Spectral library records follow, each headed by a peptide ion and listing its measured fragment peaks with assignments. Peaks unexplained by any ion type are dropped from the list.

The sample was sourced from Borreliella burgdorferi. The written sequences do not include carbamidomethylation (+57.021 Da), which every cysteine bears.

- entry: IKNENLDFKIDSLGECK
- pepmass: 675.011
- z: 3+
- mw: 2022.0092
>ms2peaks
MZ=120.081|INT=59 = imm F
MZ=129.102|INT=999 = y1-18
MZ=130.086|INT=33 = y1-17
MZ=133.043|INT=43 = imm C(cam)
MZ=147.113|INT=47 = y1
MZ=200.139|INT=33 = int NL-28
MZ=216.098|INT=47 = int NE-28
MZ=226.082|INT=39 = int NE-18
MZ=228.134|INT=34 = int NL
MZ=242.186|INT=53 = b2
MZ=244.093|INT=124 = int NE
MZ=276.171|INT=58 = int FK
MZ=289.133|INT=36 = y2-18
MZ=290.117|INT=26 = y2-17
MZ=307.144|INT=269 = y2
MZ=356.230|INT=32 = b3
MZ=358.136|INT=70 = int NEN
MZ=418.176|INT=34 = y3-18
MZ=436.187|INT=33 = y3
MZ=471.221|INT=24 = int NENL
MZ=493.208|INT=160 = y4
MZ=525.270|INT=27 = y9^2
MZ=582.289|INT=34 = b5-17
MZ=598.804|INT=60 = y10^2
MZ=606.292|INT=61 = y5
MZ=637.317|INT=48 = y16^3
MZ=693.325|INT=189 = y6
MZ=712.400|INT=24 = b6
MZ=769.880|INT=40 = y13^2
MZ=770.387|INT=42 = y13^2 13C
MZ=790.341|INT=24 = y7-18
MZ=808.351|INT=369 = y7
MZ=827.426|INT=75 = b7
MZ=834.404|INT=34 = y14^2
MZ=882.913|INT=33 = y15-17^2
MZ=891.423|INT=169 = y15^2
MZ=903.426|INT=27 = y8-18
MZ=921.435|INT=379 = y8
MZ=955.469|INT=68 = y16^2
MZ=974.495|INT=59 = b8
MZ=1049.529|INT=126 = y9
MZ=1102.589|INT=29 = b9
MZ=1196.597|INT=115 = y10
MZ=1293.617|INT=24 = y11-18
MZ=1311.623|INT=124 = y11
MZ=1424.706|INT=40 = y12
MZ=1538.747|INT=27 = y13
ID confidence: 99%